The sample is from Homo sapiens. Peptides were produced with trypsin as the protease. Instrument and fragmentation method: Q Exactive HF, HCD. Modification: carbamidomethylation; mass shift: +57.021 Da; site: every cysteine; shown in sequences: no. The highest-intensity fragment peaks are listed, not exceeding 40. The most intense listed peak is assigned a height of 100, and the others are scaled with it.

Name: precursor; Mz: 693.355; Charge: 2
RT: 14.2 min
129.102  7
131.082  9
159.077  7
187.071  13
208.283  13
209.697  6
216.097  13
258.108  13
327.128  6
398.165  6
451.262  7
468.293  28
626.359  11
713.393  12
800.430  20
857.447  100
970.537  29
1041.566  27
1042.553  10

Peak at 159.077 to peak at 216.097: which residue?
The gap amounts to 57.020; the matching residue is glycine (G) at residue mass 57.021.

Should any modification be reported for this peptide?
No modifications to list.

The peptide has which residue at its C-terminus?
It is arginine (R).

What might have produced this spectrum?
SAGEALGSSGTPPVR (0.99)

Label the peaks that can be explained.
857.447 = y9, 970.537 = y10, 468.293 = y4, 1041.566 = y11, 800.430 = y8, 187.071 = GE internal, 216.097 = b3, 258.108 = AGE internal, 713.393 = y7, 626.359 = y6, 131.082 = a2, 159.077 = b2, 451.262 = y4-NH3, 327.128 = b4-H2O, 398.165 = b5-H2O